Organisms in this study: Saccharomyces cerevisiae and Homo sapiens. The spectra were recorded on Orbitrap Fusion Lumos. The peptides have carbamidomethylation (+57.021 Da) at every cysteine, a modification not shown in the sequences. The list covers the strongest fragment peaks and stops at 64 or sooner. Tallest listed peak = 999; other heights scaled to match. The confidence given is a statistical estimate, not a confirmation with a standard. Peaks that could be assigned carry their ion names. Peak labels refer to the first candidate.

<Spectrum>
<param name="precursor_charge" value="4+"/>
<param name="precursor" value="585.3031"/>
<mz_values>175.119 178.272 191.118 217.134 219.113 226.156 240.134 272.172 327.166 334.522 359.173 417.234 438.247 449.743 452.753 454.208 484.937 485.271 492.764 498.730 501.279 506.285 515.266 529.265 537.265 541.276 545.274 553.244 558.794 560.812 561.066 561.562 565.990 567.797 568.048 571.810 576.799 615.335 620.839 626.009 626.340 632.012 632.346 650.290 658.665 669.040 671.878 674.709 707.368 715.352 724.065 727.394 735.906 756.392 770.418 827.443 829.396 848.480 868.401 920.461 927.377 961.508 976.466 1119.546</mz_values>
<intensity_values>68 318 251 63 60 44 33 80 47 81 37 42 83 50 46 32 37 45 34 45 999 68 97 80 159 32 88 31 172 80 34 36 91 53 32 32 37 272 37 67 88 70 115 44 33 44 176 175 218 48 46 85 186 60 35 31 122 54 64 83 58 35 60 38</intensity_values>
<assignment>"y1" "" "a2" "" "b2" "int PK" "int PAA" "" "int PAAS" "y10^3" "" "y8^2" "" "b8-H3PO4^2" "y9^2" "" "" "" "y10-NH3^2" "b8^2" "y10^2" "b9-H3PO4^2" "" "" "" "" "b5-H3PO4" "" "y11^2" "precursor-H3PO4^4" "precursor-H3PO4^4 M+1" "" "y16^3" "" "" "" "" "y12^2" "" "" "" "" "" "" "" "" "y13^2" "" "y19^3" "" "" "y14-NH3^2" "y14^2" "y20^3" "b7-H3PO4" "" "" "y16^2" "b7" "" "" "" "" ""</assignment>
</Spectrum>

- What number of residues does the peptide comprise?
  Peptide length = 21 residues.

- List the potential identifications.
  1) AFKES(ph)PKQILDPAASVTGSRR - 99%